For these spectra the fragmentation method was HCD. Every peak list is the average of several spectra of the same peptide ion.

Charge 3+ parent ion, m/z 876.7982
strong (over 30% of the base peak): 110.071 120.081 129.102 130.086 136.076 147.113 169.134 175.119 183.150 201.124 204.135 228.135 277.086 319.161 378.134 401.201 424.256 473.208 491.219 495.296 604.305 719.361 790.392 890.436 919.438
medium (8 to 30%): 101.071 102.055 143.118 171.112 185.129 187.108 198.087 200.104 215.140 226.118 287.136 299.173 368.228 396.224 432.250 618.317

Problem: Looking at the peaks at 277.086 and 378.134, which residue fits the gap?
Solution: With a residue mass of 101.048, threonine (T) matches the gap of 101.048.

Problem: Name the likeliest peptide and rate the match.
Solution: M[+15.9949]ETLISQALVPVVQALEATGEIN[+0.9840]GK (99%)

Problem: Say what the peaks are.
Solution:
319.16  y3
890.44  b8
129.10  y1-H2O
147.11  y1
790.39  y8
204.14  y2
491.22  b4
495.30  PVVQA internal
604.31  b5
473.21  b4-H2O
424.26  PVVQ internal
201.12  IS internal
228.14  VQ internal
378.13  b3
719.36  y7
919.44  y9
401.20  TGEI internal
277.09  b2
130.09  y1-NH3
215.14  TL internal
101.07  imm. Q
187.11  y2-NH3
432.25  y4
299.17  VQA internal
618.32  y6
287.14  SQA internal
185.13  AL internal
200.10  QA internal
102.06  imm. E

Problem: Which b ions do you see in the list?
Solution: b2, b3, b4, b5 and b8.

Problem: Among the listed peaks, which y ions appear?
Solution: y1, y2, y3, y4, y6, y7, y8 and y9.

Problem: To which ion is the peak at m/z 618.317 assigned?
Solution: The peak at m/z 618.317 comes from y6, that is, the last 6 residues (GEINGK), charge 1+.